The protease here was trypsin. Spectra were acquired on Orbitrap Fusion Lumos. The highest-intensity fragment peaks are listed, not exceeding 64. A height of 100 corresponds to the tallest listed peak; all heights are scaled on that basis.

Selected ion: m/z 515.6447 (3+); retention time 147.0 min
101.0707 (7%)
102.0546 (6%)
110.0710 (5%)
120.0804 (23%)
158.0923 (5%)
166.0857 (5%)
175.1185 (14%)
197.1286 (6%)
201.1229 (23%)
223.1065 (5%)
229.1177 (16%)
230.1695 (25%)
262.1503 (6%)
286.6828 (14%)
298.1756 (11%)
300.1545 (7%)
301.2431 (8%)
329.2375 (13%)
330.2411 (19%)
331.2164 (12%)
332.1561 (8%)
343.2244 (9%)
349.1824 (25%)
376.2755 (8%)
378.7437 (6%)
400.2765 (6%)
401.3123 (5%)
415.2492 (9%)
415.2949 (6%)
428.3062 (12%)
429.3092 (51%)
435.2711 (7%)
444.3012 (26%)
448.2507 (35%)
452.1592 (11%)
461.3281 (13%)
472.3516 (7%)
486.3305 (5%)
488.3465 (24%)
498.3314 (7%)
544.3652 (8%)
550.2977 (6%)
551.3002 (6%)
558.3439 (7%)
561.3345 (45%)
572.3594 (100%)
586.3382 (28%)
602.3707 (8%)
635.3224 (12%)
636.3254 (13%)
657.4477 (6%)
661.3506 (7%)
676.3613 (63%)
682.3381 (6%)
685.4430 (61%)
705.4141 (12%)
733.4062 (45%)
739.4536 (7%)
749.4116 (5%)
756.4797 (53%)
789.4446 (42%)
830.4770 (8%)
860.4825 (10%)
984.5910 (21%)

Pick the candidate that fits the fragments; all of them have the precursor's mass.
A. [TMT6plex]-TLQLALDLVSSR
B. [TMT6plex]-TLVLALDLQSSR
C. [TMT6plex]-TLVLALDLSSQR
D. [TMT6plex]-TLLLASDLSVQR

Candidate A: [TMT6plex]-TLQLALDLVSSR. Ion types: b and y; matched: 14 for A, 5 for B, 3 for C and 4 for D.

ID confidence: secure, 99%
Assignments:
175.12  y1
262.15  y2
349.18  y3
448.25  y4
561.33  y5
676.36  y6
789.44  y7
860.48  y8
331.22  b1
444.30  b2
572.36  b3
685.44  b4
756.48  b5
984.59  b7
158.09  y1-NH3
332.16  y3-NH3
739.45  b5-NH3
544.37  a3
657.45  a4
201.12  LD-CO internal
229.12  LD internal
300.15  ALD internal
101.07  imm Q
230.17  whole tag